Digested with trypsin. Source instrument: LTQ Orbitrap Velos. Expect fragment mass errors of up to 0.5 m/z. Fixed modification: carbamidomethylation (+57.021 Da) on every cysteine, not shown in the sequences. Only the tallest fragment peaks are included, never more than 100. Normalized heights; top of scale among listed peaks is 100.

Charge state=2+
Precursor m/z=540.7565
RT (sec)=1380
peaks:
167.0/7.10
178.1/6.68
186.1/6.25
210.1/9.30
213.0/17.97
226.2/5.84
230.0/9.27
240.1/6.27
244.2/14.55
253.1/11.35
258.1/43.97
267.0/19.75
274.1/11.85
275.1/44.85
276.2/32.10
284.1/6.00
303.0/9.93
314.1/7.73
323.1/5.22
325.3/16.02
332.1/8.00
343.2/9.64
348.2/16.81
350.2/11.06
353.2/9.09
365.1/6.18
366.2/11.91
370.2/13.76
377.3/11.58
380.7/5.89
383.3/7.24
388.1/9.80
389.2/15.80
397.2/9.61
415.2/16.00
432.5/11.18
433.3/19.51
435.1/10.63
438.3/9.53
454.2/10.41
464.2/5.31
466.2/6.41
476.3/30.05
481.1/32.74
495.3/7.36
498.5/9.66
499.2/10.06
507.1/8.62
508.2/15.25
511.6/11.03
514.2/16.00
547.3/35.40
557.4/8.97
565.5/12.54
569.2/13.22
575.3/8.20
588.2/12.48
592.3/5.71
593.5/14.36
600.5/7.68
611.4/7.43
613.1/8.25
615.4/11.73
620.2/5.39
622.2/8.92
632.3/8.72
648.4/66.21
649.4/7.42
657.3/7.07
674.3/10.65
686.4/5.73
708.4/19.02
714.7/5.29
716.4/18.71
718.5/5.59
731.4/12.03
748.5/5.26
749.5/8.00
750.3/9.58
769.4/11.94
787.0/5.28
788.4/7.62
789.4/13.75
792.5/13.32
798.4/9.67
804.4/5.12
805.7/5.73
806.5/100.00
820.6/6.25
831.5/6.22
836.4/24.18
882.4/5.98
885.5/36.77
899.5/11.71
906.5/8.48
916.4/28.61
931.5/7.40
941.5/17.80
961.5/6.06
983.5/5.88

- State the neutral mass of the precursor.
  1079.498 Da, obtained as 2 × (m/z − 1.00728).

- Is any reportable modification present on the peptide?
  None.

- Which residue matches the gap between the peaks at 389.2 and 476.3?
  Subtraction gives 87.1, which matches the residue mass of serine (S) (87.0).

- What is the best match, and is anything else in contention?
  1. CNGTTASIEK (99%)

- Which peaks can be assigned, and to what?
  806.5 y8 | 648.4 y6 | 275.1 b2 | 258.1 b2-NH3 or y2-H2O | 547.3 y5 | 476.3 y4 | 916.4 b9-H2O | 433.3 b4 | 415.2 b4-H2O | 389.2 y3 | 789.4 y8-NH3 | 588.2 b6-NH3 | 731.4 y7-H2O | 674.3 b7-H2O | 332.1 b3 | 749.5 y7 | 314.1 b3-H2O | 649.4 y6 13C

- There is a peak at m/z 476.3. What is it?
  It is y4 at m/z 476.3: the last 4 residues (SIEK), charge 1+.